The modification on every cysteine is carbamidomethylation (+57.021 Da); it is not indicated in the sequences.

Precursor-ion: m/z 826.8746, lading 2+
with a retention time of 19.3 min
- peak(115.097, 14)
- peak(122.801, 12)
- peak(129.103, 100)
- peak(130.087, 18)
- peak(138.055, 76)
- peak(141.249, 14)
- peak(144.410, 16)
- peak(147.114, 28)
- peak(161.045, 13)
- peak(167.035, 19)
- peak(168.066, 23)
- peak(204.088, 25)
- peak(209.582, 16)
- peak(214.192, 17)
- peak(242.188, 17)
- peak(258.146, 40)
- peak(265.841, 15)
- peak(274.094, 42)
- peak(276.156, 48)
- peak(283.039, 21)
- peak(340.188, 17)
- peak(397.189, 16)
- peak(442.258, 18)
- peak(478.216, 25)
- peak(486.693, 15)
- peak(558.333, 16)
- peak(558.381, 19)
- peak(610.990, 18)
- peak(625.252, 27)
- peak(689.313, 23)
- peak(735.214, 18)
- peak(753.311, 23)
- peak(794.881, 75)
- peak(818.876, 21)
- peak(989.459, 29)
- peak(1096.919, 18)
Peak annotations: [(147.114, "y1+ +K"), (276.156, "y2+ +E"), (478.216, "y4+ +SD"), (625.252, "y5+ +M(ox)"), (753.311, "y6+ +Q"), (242.188, "b2+ +KL"), (129.103, "y1-H2O+"), (130.087, "y1-NH3+"), (258.146, "y2-H2O+"), (689.313, "y6-CH4SO+"), (989.459, "y9-CH4SO+"), (340.188, "b3-NH3+"), (214.192, "a2+"), (794.881, "p-CH4SO++")]
Likeliest peptide: KLDENSNVQM(ox)SDEK
Conf.: 90%
Elemental formula: C65H109N19O29S
Calculated mass: 1651.7359 Da
Matched intensity: 51%
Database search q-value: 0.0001
From protein: Cytochrome P450 1A1 (cyp1a1, O42457)
Residues: 298-311

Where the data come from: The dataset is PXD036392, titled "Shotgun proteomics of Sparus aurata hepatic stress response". The analysed material came from Sparus aurata. Sample conditions: material: liver; trial: overcrowding; time: 54 days. The sample was digested using trypsin. For these measurements the instrument was Q Exactive.